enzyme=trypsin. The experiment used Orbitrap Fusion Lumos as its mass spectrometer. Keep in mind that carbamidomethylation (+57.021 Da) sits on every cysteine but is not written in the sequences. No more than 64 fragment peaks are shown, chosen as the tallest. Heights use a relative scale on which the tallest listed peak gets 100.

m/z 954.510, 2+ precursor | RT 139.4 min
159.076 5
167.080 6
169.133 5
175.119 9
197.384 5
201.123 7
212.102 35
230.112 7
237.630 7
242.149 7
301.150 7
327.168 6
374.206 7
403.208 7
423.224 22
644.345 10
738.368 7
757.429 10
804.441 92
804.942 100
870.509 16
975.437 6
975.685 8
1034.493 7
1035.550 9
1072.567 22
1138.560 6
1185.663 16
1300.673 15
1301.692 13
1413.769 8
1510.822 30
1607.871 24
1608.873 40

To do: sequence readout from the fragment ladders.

At charge 2+, a precursor m/z of 954.510 gives a neutral mass of 1907.005 Da.

y series, read from the C-terminus, starting from water plus a proton (19.018):
y1 175.119: +156.101 = R
y3 403.208: +228.089 = a gap that could be M + P, or N + N
y5 644.345: +241.137 = a gap that could be L/I + Q
y6 757.429: +113.084 = L/I
y7 870.509: +113.080 = L/I
y9 1072.567: +202.058 = a gap that could be A + M, or D + S
y10 1185.663: +113.096 = L/I
y11 1300.673: +115.010 = D
y12 1413.769: +113.096 = L/I
y13 1510.822: +97.053 = P
y14 1607.871: +97.049 = P
The whole peptide (MH+) lies 300.14 above the last y ion, matching a gap that could be H + Y, or N + W

From the N-terminus, the b series, with one proton (1.007) as its origin:
b2 159.076: +158.069 = a gap that could be A + S, or G + T
b3 230.112: +71.036 = A
b4 301.150: +71.038 = A

That gives [gap 158.069]AAPPLDL[gap 202.058]LL[gap 241.137][gap 228.089]R; these steps do not settle the rest. Any L could be I.

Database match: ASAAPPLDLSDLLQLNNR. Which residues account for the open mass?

The gap of 158.069 is AS, calculated 158.069.
The gap of 202.058 is SD, calculated 202.059.
The gap of 241.137 is QL, calculated 241.143.
The gap of 228.089 is NN, calculated 228.086.
The peptide's calculated mass is 1907.011 Da.

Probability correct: 99%
Fragment ions: b2 = 159.076, y1 = 175.119, internal LS = 201.123, b3-H2O = 212.102, b3 = 230.112, internal LQ = 242.149, b4 = 301.150, internal SAAP = 327.168, y3 = 403.208, internal PPLD = 423.224, y5 = 644.345, y6 = 757.429, y14²⁺ = 804.441, y14²⁺+i = 804.942, y7 = 870.509, y9 = 1072.567, y10 = 1185.663, y11 = 1300.673, y12 = 1413.769, y13 = 1510.822, y14 = 1607.871, y14+i = 1608.873